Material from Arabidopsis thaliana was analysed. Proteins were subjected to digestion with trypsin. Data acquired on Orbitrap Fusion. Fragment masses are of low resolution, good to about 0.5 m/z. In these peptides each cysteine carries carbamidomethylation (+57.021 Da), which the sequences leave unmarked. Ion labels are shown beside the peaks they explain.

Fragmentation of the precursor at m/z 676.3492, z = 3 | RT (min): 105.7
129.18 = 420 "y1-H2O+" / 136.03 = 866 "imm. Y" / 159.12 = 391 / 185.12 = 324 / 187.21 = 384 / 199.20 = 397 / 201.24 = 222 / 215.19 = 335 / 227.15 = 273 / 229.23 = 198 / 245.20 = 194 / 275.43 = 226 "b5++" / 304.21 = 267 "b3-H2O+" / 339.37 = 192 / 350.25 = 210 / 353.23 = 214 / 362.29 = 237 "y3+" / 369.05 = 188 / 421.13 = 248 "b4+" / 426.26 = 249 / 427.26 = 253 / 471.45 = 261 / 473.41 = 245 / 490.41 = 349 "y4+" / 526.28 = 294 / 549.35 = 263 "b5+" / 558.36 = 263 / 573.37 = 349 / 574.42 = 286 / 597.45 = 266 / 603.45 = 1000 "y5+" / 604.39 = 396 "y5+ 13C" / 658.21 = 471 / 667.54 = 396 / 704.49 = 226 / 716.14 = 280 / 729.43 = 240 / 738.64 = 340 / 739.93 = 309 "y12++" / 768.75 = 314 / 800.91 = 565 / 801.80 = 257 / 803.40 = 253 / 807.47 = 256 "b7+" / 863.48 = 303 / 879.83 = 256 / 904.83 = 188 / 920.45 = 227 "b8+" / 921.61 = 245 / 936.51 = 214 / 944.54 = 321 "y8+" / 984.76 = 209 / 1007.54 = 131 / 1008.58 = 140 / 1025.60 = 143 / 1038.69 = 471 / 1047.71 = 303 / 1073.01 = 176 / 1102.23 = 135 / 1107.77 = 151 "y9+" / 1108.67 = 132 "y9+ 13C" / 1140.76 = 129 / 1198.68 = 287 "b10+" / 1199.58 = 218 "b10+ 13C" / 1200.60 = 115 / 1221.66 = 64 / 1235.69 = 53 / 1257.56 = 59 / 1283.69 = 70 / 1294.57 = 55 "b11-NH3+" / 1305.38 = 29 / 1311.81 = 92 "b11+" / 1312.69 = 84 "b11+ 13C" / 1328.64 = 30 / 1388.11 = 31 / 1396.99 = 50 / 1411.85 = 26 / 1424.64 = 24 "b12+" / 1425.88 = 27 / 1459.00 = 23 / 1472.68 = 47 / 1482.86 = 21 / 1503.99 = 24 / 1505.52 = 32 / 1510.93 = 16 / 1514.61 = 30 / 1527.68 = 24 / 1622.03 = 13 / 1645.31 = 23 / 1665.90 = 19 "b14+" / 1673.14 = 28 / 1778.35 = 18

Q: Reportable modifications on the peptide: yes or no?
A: No.

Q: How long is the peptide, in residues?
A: 17 amino acid residues.

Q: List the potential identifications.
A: FSSVQEELYDLILQTNK [very high, 99%]

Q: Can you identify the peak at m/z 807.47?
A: For m/z 807.47, the assignment is b7+: the first 7 residues (FSSVQEE), charge 1+.

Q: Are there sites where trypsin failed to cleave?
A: Count: 0.

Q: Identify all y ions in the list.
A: y3, y4, y5, y8, y9 and y12.